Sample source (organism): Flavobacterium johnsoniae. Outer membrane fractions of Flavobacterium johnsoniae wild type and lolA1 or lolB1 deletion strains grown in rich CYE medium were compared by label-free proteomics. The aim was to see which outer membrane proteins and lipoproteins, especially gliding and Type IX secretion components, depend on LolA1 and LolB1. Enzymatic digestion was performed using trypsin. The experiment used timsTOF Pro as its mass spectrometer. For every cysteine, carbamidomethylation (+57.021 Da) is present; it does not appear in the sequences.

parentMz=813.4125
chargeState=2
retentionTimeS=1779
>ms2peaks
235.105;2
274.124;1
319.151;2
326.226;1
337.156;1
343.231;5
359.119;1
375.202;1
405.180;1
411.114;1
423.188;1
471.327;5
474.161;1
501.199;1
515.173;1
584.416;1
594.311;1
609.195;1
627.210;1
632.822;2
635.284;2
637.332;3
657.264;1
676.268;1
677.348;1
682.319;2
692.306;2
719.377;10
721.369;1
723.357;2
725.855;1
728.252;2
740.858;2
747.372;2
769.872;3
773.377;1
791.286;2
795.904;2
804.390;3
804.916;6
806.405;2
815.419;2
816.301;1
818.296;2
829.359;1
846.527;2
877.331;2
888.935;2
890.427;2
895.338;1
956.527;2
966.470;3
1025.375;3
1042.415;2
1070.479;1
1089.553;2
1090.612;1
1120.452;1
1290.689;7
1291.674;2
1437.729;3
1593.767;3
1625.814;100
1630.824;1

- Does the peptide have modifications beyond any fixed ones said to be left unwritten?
  No, none to report.

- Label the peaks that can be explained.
    343.231 y3
  471.327 y4
  584.416 y5
  1290.689 y11
  1437.729 y12
  719.377 y12++
  423.188 b4
  895.338 b8
  1042.415 b9
  637.332 y11-NH3++
  405.180 b4-H2O
  877.331 b8-H2O
  1025.375 b9-NH3
  682.319 b12-NH3++
  1625.814 prec

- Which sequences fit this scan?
  #1 STFSNDENFIKPVK, 0.99

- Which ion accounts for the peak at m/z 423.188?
  m/z 423.188 is due to b4, that is, the first 4 residues (STFS), charge 1+.

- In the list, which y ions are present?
  y3, y4, y5, y11 and y12.

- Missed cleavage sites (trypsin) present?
  Missed sites: 0.

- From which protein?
  Xylan alpha-1,2-glucuronidase (SAMN05444388_12217, A0A1M5W2L5), residues 503 to 516.